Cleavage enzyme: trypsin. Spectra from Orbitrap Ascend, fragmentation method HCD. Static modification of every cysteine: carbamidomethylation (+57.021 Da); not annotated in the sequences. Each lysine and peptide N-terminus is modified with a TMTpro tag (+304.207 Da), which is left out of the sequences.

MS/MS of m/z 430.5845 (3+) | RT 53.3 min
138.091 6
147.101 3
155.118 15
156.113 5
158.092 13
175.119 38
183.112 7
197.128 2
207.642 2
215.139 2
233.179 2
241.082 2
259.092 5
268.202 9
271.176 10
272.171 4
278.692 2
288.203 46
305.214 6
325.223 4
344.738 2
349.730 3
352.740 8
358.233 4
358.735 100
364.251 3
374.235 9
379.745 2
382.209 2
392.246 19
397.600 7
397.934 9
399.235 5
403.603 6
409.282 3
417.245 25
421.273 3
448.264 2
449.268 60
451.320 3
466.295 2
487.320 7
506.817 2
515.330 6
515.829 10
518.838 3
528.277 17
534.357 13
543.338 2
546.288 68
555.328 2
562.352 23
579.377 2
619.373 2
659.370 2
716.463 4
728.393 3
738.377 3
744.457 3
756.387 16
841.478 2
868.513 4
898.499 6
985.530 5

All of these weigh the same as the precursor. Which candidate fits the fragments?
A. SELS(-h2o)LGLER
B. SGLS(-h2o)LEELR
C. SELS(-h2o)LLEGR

Final answer: B, SGLS(-h2o)LEELR.

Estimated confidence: high, 90%
Ions assigned: 175.12 -> y1; 288.20 -> y2; 417.25 -> y3; 546.29 -> y4; 659.37 -> y5; 728.39 -> y6; 841.48 -> y7; 898.50 -> y8; 392.25 -> b1; 449.27 -> b2; 562.35 -> b3; 744.46 -> b5; 158.09 -> y1-NH3; 271.18 -> y2-NH3; 399.24 -> y3-H2O; 528.28 -> y4-H2O; 364.25 -> a1; 421.27 -> a2; 534.36 -> a3; 716.46 -> a5; 155.12 -> internal LS(-h2o)-CO; 183.11 -> internal LS(-h2o); 241.08 -> internal EE-H2O; 259.09 -> internal EE; 305.21 -> whole tag